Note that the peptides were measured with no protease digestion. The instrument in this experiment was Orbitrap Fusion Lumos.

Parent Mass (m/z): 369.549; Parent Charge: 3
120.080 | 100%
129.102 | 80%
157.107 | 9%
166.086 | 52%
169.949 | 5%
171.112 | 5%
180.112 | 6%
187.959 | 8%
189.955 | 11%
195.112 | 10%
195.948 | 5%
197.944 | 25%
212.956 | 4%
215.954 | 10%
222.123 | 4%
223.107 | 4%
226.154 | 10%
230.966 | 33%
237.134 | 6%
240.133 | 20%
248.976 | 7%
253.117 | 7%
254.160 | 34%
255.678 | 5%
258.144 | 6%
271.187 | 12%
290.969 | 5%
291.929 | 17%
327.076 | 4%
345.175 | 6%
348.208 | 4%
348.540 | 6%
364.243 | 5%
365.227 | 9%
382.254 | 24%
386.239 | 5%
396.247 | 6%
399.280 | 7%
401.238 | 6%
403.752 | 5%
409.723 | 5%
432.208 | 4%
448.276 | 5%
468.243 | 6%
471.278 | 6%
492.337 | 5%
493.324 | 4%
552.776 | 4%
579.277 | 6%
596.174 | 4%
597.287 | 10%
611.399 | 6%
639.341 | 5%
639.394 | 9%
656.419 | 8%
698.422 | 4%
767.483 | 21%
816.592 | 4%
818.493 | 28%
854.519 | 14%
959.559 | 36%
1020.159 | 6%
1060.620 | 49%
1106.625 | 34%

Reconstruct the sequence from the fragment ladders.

The precursor at m/z 369.549, charge 3+, has a neutral mass of 1105.625 Da.

From a start of water plus a proton (19.018), the y ions read from the C-terminal end:
y1 166.086: +147.068 = F
y2 253.117: +87.031 = S
y4 468.243: +215.126 = maybe K + S; order not shown
y5 597.287: +129.044 = E
What remains between the final y ion and the whole peptide (MH+)? 509.35 = an unread stretch

The b ladder begins at 1.007 (a proton) and is read from the N-terminus:
b2 254.160: +253.153 = maybe P + R; order not shown
b3 382.254: +128.094 = K
b5 639.394: +257.140 = maybe E + K, or R + T; order not shown
b6 767.483: +128.089 = K
b7 854.519: +87.036 = S
From: last b ion; to: whole peptide (MH+ - H2O); difference: 234.10 = maybe A + Y, or F + S, or H + P; order not shown

Across the two ladders, b 382.254 to the complement of y 597.287: 128.10 = K

Together the steps give (253.153 Da)KKEKSSF, with each open stretch written as its mass.

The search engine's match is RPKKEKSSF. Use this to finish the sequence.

- RP: calculated 253.154, observed 253.153
Whole peptide: calculated 1105.624 Da, measured 1105.625.

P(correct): 0.99
Fragment annotation:
- 120.080: immonium F
- 166.086: y1
- 237.134: b2-NH3
- 253.117: y2
- 254.160: b2
- 255.678: b4²⁺
- 345.175: internal-EKS
- 364.243: b3-H2O
- 365.227: b3-NH3
- 382.254: b3
- 386.239: internal-KKE
- 432.208: internal-EKSS
- 468.243: y4
- 471.278: b8²⁺
- 492.337: b4-H2O
- 493.324: b4-NH3
- 579.277: y5-H2O
- 597.287: y5
- 611.399: a5
- 639.394: b5
- 767.483: b6
- 854.519: b7
- 1106.625: p